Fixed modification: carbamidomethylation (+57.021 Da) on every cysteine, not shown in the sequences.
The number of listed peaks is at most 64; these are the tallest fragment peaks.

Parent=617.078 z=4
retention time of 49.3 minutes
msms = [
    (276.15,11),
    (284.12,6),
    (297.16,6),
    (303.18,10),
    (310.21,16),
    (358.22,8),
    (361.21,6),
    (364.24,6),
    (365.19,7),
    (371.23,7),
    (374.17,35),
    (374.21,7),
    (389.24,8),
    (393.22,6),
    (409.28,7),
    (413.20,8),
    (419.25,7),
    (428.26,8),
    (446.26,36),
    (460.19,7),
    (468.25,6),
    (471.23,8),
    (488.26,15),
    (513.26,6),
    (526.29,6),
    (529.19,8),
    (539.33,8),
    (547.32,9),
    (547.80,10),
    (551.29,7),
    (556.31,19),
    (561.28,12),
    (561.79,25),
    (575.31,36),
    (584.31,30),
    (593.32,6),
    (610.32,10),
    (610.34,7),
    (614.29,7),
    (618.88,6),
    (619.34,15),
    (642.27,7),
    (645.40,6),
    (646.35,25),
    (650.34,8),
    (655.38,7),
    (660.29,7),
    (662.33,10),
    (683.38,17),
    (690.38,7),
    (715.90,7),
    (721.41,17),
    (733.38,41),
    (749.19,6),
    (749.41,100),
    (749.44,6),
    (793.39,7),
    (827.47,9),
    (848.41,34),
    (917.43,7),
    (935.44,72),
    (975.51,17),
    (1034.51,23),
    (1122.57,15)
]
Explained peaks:
- y2, 276.15
- b5(2+), 297.16
- internal-PLV, 310.21
- internal-FPL, 358.22
- y3-H2O, 371.23
- internal-PEF, 374.17
- y3, 389.24
- internal-PLVV, 409.28
- y4-H2O, 428.26
- y4, 446.26
- internal-PEFP, 471.23
- b9(2+), 488.26
- b10(2+), 561.79
- y5, 575.31
- internal-PEFPL, 584.31
- b5, 593.32
- b11(2+), 610.32
- y6, 646.35
- b6, 650.34
- internal-PEFPLV, 683.38
- a7, 721.41
- y7, 733.38
- b7, 749.41
- y8, 848.41
- y9-H2O, 917.43
- y9, 935.44
- b9, 975.51
- y10, 1034.51
- b10, 1122.57
Ranking:
1. GHRIEGVPEFPLVVSDSAEGIEK (99%)
Modified residues: none | Chemical formula: C109H173N29O36 | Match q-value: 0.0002 | From protein: Predicted protein (F2D4A4) | Organism: Hordeum vulgare

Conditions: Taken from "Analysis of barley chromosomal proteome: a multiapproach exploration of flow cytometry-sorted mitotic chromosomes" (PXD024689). Sample: Hordeum vulgare. Formaldehyde-fixed flow-sorted chromosomes were decrosslinked by heat, DNA digested by nuclease, proteins digested with trypsin in-gel or in-solution, peptides fractionated by SCX or reversed-phase microgradient, then nanoLC-MS/MS on a maXis UHR-Q-TOF, top-5 data-dependent CID. Conditions of this sample: strain: Morex. Digestion of the proteins employed trypsin. Instrument: maXis.